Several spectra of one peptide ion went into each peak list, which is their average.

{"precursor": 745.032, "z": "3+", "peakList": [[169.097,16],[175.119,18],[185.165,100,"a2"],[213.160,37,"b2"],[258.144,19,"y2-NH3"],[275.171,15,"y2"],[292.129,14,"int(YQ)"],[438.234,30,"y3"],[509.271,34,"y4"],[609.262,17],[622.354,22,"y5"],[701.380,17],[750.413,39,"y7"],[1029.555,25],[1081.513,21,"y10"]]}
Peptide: LVDDLHQLSMSDEGALAYQK 0.90
Mods: none | Chemical formula: C96H153N25O34S | Explained intensity: 78% | Bonds covered: 7 of 19 | Species: Escherichia coli

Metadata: Species sampled: Escherichia coli. Fragmented by HCD.